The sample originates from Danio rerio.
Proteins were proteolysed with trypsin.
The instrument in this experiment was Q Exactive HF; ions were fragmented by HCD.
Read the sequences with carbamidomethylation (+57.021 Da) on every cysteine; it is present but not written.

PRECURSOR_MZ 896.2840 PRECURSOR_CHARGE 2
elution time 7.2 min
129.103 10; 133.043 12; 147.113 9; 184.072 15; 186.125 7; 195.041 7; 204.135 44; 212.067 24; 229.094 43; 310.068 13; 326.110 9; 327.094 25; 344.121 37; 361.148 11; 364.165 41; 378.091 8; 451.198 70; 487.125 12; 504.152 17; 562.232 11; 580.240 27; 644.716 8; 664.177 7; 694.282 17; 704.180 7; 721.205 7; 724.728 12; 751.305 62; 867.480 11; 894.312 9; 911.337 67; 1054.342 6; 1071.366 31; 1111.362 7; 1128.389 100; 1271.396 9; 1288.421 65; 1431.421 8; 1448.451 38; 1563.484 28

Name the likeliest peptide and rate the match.
  NNDCCGCCGNESCGK (confidence 99%)

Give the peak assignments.
129.103: y(1)-18
133.043: immonium C(cam)
147.113: y(1)
186.125: y(2)-18
204.135: y(2)
212.067: b(2)-17
229.094: b(2)
326.110: b(3)-18
327.094: b(3)-17
344.121: b(3)
364.165: y(3)
378.091: CCG internal
451.198: y(4)
487.125: b(4)-17
504.152: b(4)
562.232: y(5)-18
580.240: y(5)
644.716: y(11)^2
664.177: b(5)
694.282: y(6)
704.180: b(6)-17
721.205: b(6)
724.728: y(12)^2
751.305: y(7)
894.312: y(8)-17
911.337: y(8)
1054.342: y(9)-17
1071.366: y(9)
1111.362: y(10)-17
1128.389: y(10)
1271.396: y(11)-17
1288.421: y(11)
1431.421: y(12)-17
1448.451: y(12)
1563.484: y(13)

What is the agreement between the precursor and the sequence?
The m/z calculates to 896.2840, so the error is 0.0 ppm.

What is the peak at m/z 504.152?
Identity of m/z 504.152: b(4) - the first 4 residues (NNDC), charge 1+.

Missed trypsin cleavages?
No.

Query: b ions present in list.
b2, b3, b4, b5 and b6.